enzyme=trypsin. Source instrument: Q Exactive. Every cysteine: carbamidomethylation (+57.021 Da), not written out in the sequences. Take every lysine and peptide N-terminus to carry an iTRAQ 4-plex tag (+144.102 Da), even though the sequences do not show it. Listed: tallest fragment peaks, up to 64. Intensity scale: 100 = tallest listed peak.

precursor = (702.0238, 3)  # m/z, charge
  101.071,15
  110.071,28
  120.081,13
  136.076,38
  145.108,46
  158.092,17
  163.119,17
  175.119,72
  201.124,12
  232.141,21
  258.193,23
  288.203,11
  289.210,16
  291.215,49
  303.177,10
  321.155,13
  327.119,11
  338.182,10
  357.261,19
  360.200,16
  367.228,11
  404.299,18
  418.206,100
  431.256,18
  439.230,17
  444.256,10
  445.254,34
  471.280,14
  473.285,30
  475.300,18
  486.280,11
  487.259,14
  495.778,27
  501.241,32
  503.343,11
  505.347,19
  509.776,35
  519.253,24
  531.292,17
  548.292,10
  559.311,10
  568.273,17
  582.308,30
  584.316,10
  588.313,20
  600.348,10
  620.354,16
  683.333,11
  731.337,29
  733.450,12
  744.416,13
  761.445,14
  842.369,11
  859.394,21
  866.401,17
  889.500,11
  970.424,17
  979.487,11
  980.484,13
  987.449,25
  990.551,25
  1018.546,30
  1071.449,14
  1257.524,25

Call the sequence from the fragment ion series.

The precursor, m/z 702.0238 with charge state 3+, has neutral mass 2103.050 Da.

The y-ion series, read from the C-terminus, with a start of 19.018 (water plus a proton):
y1 175.119: +156.101 = R
y2 338.182: +163.063 = Y
y3 439.230: +101.048 = T
y4 568.273: +129.043 = E
y5 731.337: +163.064 = Y
y6 859.394: +128.057 = Q
y7 987.449: +128.055 = Q
From the last y ion up to MH+: 1116.61 = a gap, not read here

With a proton (1.007) as the starting point, the b ladder from the N-terminus reads:
b1 232.141: +231.134 = S with the terminal +144.10
b 761.445: +529.304 = a gap, not read here
b 889.500: +128.055 = Q
b 1018.546: +129.046 = E

The complement of y 987.449 lies 99.07 from b 1018.546: V

Combined: S[gap 529.304]QEVQQYETYR. These steps give only the mass of each gap.

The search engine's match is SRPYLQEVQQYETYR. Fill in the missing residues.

RPYL accounts for the 529.304 gap (calc. 529.301).
The peptide's calculated mass is 2103.051 Da.

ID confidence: 0.99
Annotated peaks: immonium Q = 101.071, immonium Y = 136.076, tag ion = 145.108, y1-NH3 = 158.092, y1 = 175.119, b1 = 232.141, y2-NH3 = 321.155, y2 = 338.182, y3 = 439.230, b6^2 = 445.254, b7^2 = 509.776, int VQQY = 519.253, b8^2 = 559.311, y4 = 568.273, y5 = 731.337, a5 = 733.450, b5-NH3 = 744.416, b5 = 761.445, y6-NH3 = 842.369, y6 = 859.394, b6 = 889.500, y7-NH3 = 970.424, y7 = 987.449, a7 = 990.551, b7 = 1018.546